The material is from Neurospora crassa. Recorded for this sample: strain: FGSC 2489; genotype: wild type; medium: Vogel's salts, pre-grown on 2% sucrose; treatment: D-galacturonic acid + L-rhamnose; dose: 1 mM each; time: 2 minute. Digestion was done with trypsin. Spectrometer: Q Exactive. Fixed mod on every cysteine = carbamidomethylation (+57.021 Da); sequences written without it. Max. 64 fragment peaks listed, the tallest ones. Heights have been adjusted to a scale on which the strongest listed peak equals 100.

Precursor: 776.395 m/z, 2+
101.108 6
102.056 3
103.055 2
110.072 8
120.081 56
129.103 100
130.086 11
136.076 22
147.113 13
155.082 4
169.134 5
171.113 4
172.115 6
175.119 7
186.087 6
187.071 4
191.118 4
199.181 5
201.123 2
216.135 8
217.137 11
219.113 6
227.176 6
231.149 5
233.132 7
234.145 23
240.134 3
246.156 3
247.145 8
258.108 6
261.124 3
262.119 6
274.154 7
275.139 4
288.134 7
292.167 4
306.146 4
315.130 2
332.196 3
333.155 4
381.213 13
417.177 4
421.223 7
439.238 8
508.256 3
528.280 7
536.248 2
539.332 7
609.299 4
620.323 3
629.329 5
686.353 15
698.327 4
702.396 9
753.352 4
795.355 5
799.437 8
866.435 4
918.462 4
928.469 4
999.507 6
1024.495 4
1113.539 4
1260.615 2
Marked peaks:
a1	101.108
imm. E	102.056
imm. F	120.081
y1-H2O	129.103
y1-NH3	130.086
imm. Y	136.076
y1	147.113
int. IG	171.113
int. NA	186.087
y2-H2O	216.135
y2	234.145
int. FN	262.119
b2-H2O	274.154
b2-NH3	275.139
int. GTF-H2O	288.134
b2	292.167
int. GTF	306.146
int. NAE	315.130
int. FNA	333.155
y3	381.213
b3-H2O	421.223
b3	439.238
y4	528.280
b4-NH3	536.248
y5	629.329
y6	686.353
b6	753.352
y7	799.437
b7	866.435
y8	928.469
y9	999.507
b9	1024.495
y10	1113.539
y11	1260.615
Best hit: KYFNAEIGTFFSK
Assignment confidence: near certain, 99%
Theoretical neutral mass: 1550.7769 Da
Share of listed intensity explained: 72%
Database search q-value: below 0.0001
Source protein: Alanine--tRNA ligase (ALA1, Q7SHP9)
Measured neutral mass: 1550.775 Da
Order not fixed by the main ion series: K1-Y2